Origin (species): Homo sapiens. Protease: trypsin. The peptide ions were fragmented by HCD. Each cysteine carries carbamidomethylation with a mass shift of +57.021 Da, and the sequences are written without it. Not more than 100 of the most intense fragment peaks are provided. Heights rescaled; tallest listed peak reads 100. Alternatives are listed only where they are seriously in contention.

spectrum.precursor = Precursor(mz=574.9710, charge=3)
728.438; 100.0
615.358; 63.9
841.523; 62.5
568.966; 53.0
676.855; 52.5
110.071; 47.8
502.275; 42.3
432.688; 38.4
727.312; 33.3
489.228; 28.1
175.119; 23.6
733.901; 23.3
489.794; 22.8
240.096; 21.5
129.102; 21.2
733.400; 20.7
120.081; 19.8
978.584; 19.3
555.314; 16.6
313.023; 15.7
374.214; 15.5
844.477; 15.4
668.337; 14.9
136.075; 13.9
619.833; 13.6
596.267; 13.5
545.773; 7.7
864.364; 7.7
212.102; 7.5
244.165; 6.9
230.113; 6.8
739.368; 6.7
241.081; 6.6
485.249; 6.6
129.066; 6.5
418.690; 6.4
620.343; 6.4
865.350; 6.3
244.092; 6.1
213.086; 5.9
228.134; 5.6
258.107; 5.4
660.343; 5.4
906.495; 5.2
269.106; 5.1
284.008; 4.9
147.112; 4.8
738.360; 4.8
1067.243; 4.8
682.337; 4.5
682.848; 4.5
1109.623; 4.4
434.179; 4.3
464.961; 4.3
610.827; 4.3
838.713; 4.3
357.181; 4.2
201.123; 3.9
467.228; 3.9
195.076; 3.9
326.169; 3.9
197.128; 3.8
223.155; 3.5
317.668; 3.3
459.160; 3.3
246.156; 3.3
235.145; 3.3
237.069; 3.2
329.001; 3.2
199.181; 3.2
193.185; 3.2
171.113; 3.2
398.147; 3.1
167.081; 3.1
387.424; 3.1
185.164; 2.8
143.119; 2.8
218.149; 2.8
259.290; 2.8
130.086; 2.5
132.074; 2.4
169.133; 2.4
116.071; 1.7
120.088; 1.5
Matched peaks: immonium H (110.07) | y1 (175.12) | internal-IN (228.13) | a2 (230.11) | b2-H2O (240.10) | b2-NH3 (241.08) | internal-NE (244.09) | y2 (246.16) | b2 (258.11) | internal-MH (269.11) | y3 (374.21) | internal-EMH (398.15) | b7-H2O^2 (432.69) | b4-H2O (467.23) | y4-NH3 (485.25) | b8-H2O^2 (489.23) | y8^2 (489.79) | y4 (502.28) | b9-H2O^2 (545.77) | y9^2 (555.31) | precursor-H2O^3 (568.97) | b5-H2O (596.27) | y10-H2O^2 (610.83) | y5 (615.36) | y10^2 (619.83) | y11-NH3^2 (668.34) | y11^2 (676.86) | b6-H2O (727.31) | y6 (728.44) | y12^2 (733.40) | y12^2 M+1 (733.90) | b12^2 (739.37) | y7 (841.52) | b7-H2O (864.36) | b7-NH3 (865.35) | y8 (978.58) | y9 (1109.62)
Match: QQ(deam)INEMHLLIQQAR (likely, 70%) / Q(deam)QINEMHLLIQQAR (long shot, 25%)
The site of the modification is ambiguous.
Species: Homo sapiens
Observed mass: 1721.891 Da